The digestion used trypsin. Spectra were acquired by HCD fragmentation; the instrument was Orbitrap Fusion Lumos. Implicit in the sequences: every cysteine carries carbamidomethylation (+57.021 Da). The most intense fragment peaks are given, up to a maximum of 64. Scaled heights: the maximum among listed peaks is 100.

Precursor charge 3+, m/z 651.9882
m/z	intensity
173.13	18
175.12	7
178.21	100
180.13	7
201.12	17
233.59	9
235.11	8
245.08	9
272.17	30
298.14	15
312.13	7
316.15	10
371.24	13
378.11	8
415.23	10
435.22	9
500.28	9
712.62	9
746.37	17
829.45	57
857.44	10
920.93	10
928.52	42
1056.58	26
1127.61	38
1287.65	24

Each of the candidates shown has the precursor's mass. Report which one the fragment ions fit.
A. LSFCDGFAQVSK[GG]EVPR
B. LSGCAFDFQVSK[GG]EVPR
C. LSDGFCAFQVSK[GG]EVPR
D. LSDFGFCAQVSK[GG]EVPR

D.

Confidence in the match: 99%
Ions assigned: 173.13 -> a2, 175.12 -> y1, 201.12 -> b2, 272.17 -> y2, 298.14 -> b3-18, 316.15 -> b3, 371.24 -> y3, 415.23 -> y6^2, 500.28 -> y4, 746.37 -> y12^2, 829.45 -> y6, 920.93 -> y15^2, 928.52 -> y7, 1056.58 -> y8, 1127.61 -> y9, 1287.65 -> y10